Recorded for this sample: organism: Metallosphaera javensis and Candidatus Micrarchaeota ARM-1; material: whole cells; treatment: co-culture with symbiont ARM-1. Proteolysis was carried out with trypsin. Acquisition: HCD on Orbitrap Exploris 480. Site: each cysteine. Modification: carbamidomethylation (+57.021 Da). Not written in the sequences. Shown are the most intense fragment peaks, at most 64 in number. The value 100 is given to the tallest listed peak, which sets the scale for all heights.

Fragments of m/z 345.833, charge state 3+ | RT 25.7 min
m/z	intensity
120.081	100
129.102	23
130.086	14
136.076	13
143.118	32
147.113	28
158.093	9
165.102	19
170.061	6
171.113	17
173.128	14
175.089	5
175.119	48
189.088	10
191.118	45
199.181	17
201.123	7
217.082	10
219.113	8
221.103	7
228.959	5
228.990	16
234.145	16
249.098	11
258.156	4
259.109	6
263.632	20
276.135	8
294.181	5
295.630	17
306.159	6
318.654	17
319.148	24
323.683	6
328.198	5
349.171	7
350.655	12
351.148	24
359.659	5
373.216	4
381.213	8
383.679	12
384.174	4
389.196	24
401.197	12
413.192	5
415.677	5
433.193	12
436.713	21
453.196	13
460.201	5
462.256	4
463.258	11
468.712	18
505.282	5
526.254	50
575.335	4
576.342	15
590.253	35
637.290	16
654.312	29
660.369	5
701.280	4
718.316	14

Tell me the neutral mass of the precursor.
Mass (neutral) 1034.477 Da, computed as (m/z − 1.00728) × 3.

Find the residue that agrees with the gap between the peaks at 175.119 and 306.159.
The residue matching the gap of 131.040 is methionine (M), residue mass 131.040.

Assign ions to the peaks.
ion	m/z
imm(F)	120.081
a(2)	143.118
y(1)-NH3	158.093
b(2)	171.113
y(1)	175.119
y(4)-CH4SO++	263.632
y(4)++	295.630
y(2)	306.159
y(5)-NH3++	351.148
y(5)++	359.659
y(3)-CH4SO	389.196
y(6)-CH4SO++	401.197
internal-FQH	413.192
y(6)++	433.193
y(7)-CH4SO++	436.713
y(3)	453.196
y(7)-NH3++	460.201
y(7)++	468.712
y(4)-CH4SO	526.254
y(4)	590.253
y(5)-CH4SO	654.312
y(5)-NH3	701.280
y(5)	718.316

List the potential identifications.
VAFQHM[+15.9949]MR, probability 90% / VAFQHMM[+15.9949]R, probability 10%

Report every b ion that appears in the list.
b2.

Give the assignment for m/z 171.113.
m/z 171.113 is labelled b(2), which refers to the first 2 residues (VA), charge 1+.

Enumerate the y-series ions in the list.
y1, y2, y3, y4, y5, y6 and y7.